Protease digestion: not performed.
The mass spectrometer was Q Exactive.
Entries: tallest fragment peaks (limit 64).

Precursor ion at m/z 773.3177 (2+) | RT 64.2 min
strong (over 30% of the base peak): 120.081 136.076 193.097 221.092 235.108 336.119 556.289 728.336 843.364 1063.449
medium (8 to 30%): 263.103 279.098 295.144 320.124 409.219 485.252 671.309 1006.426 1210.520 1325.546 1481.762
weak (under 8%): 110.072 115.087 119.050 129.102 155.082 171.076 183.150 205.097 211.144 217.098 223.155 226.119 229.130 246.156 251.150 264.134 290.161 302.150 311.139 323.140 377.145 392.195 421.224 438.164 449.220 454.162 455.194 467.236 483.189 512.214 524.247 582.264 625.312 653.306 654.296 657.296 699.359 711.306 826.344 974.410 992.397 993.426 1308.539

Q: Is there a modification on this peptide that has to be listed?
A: None to report.

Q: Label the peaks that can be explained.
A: y2 (246.16) | y3 (409.22) | y4 (556.29) | y5 (671.31) | y6 (728.34) | y7 (843.36) | y8 (1006.43) | y9 (1063.45) | y10 (1210.52) | y11 (1325.55) | b2 (221.09) | b3 (336.12) | b4 (483.19) | y2-NH3 (229.13) | y3-NH3 (392.20) | y5-H2O (653.31) | y6-NH3 (711.31) | y7-NH3 (826.34) | a2 (193.10) | a4 (455.19) | int. FG (205.10) | int. DF-CO (235.11) | int. DF (263.10) | int. YD (279.10) | int. FY (311.14) | int. DFG (320.12) | int. DFYR (582.26) | immonium F (120.08) | immonium Y (136.08)

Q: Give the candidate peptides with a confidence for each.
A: GYDFGYDGDFYRA (prob. 99%)

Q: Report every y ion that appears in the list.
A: y2, y3, y4, y5, y6, y7, y8, y9, y10 and y11.

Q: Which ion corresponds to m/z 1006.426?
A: m/z 1006.426 represents y8, namely the last 8 residues (YDGDFYRA), charge 1+.

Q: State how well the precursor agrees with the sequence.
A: The calculated m/z is 773.3177, so the error is 0.0 ppm.